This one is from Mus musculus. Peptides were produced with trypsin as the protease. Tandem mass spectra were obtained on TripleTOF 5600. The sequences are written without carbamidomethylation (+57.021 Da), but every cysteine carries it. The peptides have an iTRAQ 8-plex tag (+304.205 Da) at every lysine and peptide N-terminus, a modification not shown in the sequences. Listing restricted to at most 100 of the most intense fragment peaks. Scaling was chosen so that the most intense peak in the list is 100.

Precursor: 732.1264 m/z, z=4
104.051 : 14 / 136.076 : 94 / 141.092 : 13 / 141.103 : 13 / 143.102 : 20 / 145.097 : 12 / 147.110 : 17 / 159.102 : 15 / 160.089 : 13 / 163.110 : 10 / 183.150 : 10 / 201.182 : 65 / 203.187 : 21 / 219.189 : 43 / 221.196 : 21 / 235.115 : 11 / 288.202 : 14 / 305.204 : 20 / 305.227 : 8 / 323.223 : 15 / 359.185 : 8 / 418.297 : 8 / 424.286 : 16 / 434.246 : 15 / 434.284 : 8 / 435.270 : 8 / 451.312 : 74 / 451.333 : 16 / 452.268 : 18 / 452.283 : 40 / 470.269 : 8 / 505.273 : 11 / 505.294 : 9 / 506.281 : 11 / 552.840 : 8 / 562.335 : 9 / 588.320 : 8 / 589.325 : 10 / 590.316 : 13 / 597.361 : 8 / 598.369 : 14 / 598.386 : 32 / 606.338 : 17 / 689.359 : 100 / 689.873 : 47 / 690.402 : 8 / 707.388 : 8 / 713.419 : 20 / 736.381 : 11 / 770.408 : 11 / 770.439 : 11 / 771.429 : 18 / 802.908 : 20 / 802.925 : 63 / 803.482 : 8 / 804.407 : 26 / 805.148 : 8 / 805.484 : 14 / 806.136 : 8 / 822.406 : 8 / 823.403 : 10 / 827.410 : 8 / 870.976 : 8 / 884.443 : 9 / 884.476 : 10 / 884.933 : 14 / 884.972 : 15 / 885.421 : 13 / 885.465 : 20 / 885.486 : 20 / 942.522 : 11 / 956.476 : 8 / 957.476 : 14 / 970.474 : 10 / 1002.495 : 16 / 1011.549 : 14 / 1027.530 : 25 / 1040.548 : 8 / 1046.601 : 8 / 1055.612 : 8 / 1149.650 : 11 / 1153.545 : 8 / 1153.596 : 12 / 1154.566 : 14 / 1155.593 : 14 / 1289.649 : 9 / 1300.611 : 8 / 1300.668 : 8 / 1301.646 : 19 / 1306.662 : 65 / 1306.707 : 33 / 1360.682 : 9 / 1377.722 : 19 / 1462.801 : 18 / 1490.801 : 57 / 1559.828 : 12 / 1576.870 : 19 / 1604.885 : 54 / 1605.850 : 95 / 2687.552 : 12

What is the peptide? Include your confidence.
FPNRLNMEAINYMAADGDFK (confidence 99%)

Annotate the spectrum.
imm. M: 104.051
imm. Y: 136.076
a1: 424.286
y1-NH3: 434.284
y1: 451.312
b1: 452.283
y7-H2O++: 505.273
b7++: 589.325
y2: 598.386
b9++: 689.359
y3: 713.419
y4: 770.439
b11++: 802.925
b12++: 884.476
b12++ M+1: 884.972
y5: 885.465
y7: 1027.530
b6: 1046.601
b8-NH3: 1289.649
b8: 1306.707
b9-NH3: 1360.682
b9: 1377.722
b10: 1490.801

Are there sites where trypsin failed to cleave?
1 skipped, after R4.

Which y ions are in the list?
y1, y2, y3, y4, y5 and y7.